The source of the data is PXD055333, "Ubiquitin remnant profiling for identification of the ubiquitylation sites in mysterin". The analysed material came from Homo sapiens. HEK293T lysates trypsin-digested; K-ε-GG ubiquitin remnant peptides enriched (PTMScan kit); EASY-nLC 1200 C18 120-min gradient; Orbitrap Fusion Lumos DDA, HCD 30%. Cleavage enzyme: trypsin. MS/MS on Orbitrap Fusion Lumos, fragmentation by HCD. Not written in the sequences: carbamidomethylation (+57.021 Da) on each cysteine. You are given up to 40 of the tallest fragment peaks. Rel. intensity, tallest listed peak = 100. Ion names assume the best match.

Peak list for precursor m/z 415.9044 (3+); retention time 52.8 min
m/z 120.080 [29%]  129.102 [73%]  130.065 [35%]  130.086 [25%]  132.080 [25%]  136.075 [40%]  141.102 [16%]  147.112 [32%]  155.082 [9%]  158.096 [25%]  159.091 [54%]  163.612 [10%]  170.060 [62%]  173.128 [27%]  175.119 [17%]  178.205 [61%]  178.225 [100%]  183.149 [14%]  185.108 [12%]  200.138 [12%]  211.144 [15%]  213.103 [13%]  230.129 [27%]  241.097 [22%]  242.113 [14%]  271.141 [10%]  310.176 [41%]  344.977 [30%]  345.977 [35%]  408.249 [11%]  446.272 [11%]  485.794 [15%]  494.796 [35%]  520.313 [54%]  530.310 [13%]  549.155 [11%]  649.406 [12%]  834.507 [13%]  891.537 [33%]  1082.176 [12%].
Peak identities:
129.102,y1-H2O
130.086,y1-NH3
136.075,imm. Y
147.112,y1
159.091,imm. W
230.129,a2
242.113,int(PGS)
310.176,y2
446.272,y8²⁺
485.794,y9-H2O²⁺
494.796,y9²⁺
520.313,y4
530.310,y10²⁺
834.507,y7
891.537,y8
Proposed peptide: WAPGSVKPIYK
Confidence: 99%
Modifications: none
Formula: C61H92N14O14
Monoisotopic mass: 1244.6917 Da
Error: -0.3 ppm
Bond coverage: 7 of 10
From protein: Large ribosomal subunit protein mL66 (MRPS18A, Q9NVS2)
Location: 154-164